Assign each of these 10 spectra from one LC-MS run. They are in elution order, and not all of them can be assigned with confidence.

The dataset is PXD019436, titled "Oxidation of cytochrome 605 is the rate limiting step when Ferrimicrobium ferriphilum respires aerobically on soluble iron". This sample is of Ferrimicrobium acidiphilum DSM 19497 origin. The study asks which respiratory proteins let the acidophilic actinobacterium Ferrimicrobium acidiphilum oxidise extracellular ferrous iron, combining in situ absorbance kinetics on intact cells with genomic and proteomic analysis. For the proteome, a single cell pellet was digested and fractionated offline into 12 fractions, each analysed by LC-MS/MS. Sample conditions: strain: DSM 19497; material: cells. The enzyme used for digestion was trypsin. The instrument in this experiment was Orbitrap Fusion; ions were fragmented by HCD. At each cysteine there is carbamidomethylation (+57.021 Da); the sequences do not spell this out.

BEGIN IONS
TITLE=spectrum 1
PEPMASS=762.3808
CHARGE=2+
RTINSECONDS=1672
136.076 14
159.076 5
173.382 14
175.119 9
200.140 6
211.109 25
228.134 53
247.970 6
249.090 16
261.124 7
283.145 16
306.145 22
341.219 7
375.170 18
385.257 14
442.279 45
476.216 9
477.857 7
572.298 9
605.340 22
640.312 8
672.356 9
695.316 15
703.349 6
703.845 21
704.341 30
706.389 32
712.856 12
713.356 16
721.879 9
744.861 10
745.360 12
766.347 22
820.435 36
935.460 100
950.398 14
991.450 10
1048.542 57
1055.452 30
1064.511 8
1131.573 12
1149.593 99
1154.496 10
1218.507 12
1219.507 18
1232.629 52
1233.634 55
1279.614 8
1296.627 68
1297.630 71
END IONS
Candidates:
1. VQM[Oxidation]TLN[Deamidated]NTYGPLR	0.95
Mods: oxidation on M3 and deamidation on N6
Residues whose order the peaks leave open: V1-Q2, P11-L12
Peaks accounted for:
- 136.076: immonium Y
- 175.119: y1
- 200.140: a2
- 211.109: b2-NH3
- 228.134: b2
- 249.090: int(M[Oxidation]T)
- 375.170: b3
- 385.257: y3
- 442.279: y4
- 476.216: b4
- 605.340: y5
- 703.845: y12-H2O^2
- 704.341: y12-H2O^2 M+1
- 706.389: y6
- 820.435: y7
- 935.460: y8
- 1048.542: y9
- 1131.573: y10-H2O
- 1149.593: y10
- 1232.629: y11-CH4SO
- 1233.634: y11-CH4SO M+1
- 1296.627: y11
- 1297.630: y11 M+1

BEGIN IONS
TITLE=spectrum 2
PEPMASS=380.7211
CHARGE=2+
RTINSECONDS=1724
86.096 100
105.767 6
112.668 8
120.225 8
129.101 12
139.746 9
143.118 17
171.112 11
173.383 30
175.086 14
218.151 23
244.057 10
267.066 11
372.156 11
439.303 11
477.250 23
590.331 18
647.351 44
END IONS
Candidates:
1. LGLGW[Oxidation]AK	0.75
2. anything else	0.25
Peaks accounted for:
- 86.096: immonium L/I
- 129.101: y1-H2O
- 143.118: a2
- 171.112: b2
- 218.151: y2
- 477.250: y4
- 590.331: y5
- 647.351: y6

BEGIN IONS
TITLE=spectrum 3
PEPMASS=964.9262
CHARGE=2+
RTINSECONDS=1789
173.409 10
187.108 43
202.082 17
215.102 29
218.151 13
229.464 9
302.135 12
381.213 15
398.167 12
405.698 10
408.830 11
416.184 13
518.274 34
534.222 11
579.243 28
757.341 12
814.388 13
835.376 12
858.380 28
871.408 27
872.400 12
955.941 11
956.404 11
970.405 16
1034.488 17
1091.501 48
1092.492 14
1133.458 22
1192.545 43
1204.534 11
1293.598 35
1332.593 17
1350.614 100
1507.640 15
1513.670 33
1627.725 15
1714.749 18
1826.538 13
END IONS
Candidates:
1. DVSNYGTTGYYW[Trp->Kynurenin]HYAK	0.90
Mods: oxidation to kynurenine on W12
Residues whose order the peaks leave open: D1-V2, Y11-W12, A15-K16
Peaks accounted for:
- 187.108: a2
- 202.082: int(SN)
- 215.102: b2
- 218.151: y2
- 302.135: b3
- 381.213: y3
- 398.167: b4-H2O
- 416.184: b4
- 518.274: y4
- 579.243: b5
- 757.341: y12^2
- 871.408: y6
- 956.404: parent-NH3^2
- 1034.488: y7
- 1091.501: y8
- 1192.545: y9
- 1293.598: y10
- 1332.593: y11-H2O
- 1350.614: y11
- 1513.670: y12
- 1627.725: y13
- 1714.749: y14

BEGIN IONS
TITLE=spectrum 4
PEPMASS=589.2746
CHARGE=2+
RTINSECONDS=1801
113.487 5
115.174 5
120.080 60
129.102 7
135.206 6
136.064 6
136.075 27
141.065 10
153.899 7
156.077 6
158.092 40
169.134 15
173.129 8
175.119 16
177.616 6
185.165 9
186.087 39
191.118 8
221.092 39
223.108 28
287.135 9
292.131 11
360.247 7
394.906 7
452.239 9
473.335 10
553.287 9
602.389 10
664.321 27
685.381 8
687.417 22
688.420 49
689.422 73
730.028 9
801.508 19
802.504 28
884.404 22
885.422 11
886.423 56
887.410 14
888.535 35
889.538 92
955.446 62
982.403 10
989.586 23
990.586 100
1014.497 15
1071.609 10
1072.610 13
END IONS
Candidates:
1. YGAPPHGGFAFG	0.70
2. anything else	0.30
Peaks accounted for:
- 120.080: immonium F
- 136.075: immonium Y
- 221.092: b2
- 223.108: y2
- 292.131: b3
- 884.404: b9
- 886.423: y9
- 955.446: b10
- 1014.497: y11

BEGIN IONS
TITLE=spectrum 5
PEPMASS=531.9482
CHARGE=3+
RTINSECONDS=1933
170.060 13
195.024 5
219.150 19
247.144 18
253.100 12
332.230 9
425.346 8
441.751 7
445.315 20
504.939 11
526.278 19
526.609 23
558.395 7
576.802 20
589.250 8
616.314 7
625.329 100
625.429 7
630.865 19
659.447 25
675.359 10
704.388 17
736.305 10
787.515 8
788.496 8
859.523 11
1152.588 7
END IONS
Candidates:
1. WM[Oxidation]SSVQAQ[Deamidated]TILGKK	0.90
2. WM[Oxidation]SSVQ[Deamidated]AQTILGKK	0.10
Mods: oxidation on M2 and deamidation on Q8
Residues whose order the peaks leave open: S3-Q6, G12-K14
Peaks accounted for (top candidate):
- 332.230: y3
- 445.315: y4
- 526.278: parent-NH3^3
- 526.609: parent-NH3^3 M+1
- 558.395: y5
- 589.250: b5-H2O
- 630.865: y12^2
- 659.447: y6
- 704.388: y13^2
- 788.496: y7
- 859.523: y8

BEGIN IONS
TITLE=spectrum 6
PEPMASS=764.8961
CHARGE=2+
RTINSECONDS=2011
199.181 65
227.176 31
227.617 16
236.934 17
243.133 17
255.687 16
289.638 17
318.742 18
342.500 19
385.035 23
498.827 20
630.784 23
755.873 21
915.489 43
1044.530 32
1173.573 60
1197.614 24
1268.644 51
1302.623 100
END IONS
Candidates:
1. IIEEELDRAGAAEL	0.90
Mods: none
Residues whose order the peaks leave open: L6-A11, E13-L14
Peaks accounted for:
- 199.181: a2
- 227.176: b2
- 243.133: y2-H2O
- 915.489: y9
- 1044.530: y10
- 1173.573: y11
- 1197.614: b11
- 1268.644: b12
- 1302.623: y12

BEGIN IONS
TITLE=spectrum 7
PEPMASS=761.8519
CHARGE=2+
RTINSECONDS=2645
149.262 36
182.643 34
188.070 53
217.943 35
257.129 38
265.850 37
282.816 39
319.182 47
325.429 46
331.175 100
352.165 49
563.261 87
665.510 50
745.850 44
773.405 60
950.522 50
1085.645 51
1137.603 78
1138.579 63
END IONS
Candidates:
1. SQSGFNEPIGPGFW	0.60
2. anything else	0.40
Peaks accounted for:
- 352.165: y2
- 563.261: y5
- 773.405: y7

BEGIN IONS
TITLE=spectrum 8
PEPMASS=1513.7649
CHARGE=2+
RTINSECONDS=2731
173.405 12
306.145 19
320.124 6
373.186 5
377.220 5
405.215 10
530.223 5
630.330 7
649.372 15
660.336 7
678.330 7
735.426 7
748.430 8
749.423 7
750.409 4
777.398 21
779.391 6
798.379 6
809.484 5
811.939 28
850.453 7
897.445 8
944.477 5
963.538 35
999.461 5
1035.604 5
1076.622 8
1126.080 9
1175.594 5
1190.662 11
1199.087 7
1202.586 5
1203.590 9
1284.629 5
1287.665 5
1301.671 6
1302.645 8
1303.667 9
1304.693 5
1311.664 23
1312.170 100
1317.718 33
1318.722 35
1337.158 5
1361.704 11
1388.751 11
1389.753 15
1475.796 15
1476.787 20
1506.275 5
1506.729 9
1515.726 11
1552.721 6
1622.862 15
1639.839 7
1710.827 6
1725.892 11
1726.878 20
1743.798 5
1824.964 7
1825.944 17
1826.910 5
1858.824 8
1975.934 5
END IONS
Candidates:
1. AAYVPGAFPDNVVSYSAPNASTVVFQLNK	0.90
Mods: none
Residues whose order the peaks leave open: A1-Y3, P5-A7, P9-V12, S14-Y15, P18-A20, S21-V23, F25-K29
Peaks accounted for:
- 306.145: b3
- 373.186: int(PGAF)
- 377.220: a4
- 405.215: b4
- 630.330: b7
- 649.372: y5
- 748.430: y6
- 777.398: b8
- 1035.604: y9
- 1199.087: y22^2
- 1202.586: b12
- 1284.629: b13-NH3
- 1301.671: b13
- 1302.645: y25-H2O^2
- 1311.664: y25^2
- 1317.718: y12
- 1318.722: y12 M+1
- 1388.751: y13
- 1389.753: y13 M+1
- 1475.796: y14
- 1476.787: y14 M+1
- 1725.892: y16
- 1824.964: y17

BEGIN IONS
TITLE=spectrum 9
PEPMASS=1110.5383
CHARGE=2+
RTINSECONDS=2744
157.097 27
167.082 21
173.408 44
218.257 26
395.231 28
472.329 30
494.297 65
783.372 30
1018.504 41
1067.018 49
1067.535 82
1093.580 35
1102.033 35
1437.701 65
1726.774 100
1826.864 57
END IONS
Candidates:
1. SPPLVCESEQFDEMVAILR	0.90
Mods: only the fixed ones
Residues whose order the peaks leave open: P3-L4, C6-E7, S8-Q10, F11-V15, A16-R19
Peaks accounted for:
- 157.097: a2
- 167.082: b2-H2O
- 395.231: b4
- 472.329: y4
- 494.297: b5
- 783.372: b7
- 1018.504: y17^2
- 1067.018: y18^2
- 1093.580: y9
- 1102.033: parent-NH3^2
- 1437.701: y12
- 1726.774: y14

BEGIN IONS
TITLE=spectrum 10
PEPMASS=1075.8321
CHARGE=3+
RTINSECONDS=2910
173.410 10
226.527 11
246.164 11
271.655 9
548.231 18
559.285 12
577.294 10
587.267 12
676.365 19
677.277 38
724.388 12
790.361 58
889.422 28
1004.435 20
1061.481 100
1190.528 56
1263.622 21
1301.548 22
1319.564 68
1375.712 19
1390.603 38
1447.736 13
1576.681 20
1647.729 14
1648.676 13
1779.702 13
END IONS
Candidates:
1. GAITSFVSEQELLAMADAAEEGDVIEDEER selected as M+1	0.90
Mods: none
Residues whose order the peaks leave open: G1-F6, S8-L13, A14-M15, D17-A18, D27-R30
Peaks accounted for:
- 548.231: y4
- 559.285: b6-H2O
- 577.294: b6
- 676.365: b7
- 677.277: y5
- 790.361: y6
- 889.422: y7
- 1004.435: y8
- 1061.481: y9
- 1190.528: y10
- 1301.548: y11-H2O
- 1319.564: y11
- 1375.712: b13
- 1390.603: y12
- 1576.681: y14
- 1647.729: y15